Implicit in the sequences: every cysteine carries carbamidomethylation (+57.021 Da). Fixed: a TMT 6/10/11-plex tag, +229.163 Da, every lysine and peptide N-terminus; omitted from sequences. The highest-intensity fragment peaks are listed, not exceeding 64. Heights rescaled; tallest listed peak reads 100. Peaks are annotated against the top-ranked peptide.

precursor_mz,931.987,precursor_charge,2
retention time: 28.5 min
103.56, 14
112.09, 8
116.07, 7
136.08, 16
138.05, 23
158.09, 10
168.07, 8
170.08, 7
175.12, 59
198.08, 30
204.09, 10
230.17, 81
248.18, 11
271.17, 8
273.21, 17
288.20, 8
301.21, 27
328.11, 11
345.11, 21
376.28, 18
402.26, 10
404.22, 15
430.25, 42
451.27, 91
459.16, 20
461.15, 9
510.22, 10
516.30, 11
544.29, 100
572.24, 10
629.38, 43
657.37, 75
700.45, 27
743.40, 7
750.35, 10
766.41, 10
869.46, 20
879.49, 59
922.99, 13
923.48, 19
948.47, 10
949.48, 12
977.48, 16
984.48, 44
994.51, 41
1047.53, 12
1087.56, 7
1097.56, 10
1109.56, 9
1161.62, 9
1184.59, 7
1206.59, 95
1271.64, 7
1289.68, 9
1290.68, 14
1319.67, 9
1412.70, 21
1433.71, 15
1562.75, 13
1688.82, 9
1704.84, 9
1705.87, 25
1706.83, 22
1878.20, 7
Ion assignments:
| m/z | ion |
|---|---|
| 175.12 | y1 |
| 288.20 | y2 |
| 451.27 | y3 |
| 766.41 | y6 |
| 879.49 | y7 |
| 994.51 | y8 |
| 1109.56 | y9 |
| 1206.59 | y10 |
| 1319.67 | y11 |
| 1433.71 | y12 |
| 1562.75 | y13 |
| 301.21 | b1 |
| 430.25 | b2 |
| 544.29 | b3 |
| 657.37 | b4 |
| 869.46 | b6 |
| 984.48 | b7 |
| 1097.56 | b8 |
| 1184.59 | b9 |
| 1412.70 | b11 |
| 158.09 | y1-NH3 |
| 271.17 | y2-NH3 |
| 977.48 | y8-NH3 |
| 273.21 | a1 |
| 402.26 | a2 |
| 516.30 | a3 |
| 629.38 | a4 |
| 922.99 | p-H2O++ |
| 923.48 | p-NH3++ |
| 328.11 | PDD internal |
| 112.09 | Imm-R-NH3 |
| 136.08 | Imm-Y |
| 230.17 | intact tag |
Candidates, best first: {"AENIPDDISIDYLR": "99%"}
Formula: C79[13C]4H132N19[15N]O28
Monoisotopic mass: 1861.9624 Da
Explained intensity: 71%

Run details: The origin of the sample is Gallus gallus. Protein cleavage by trypsin. Acquired on Q Exactive Plus with HCD.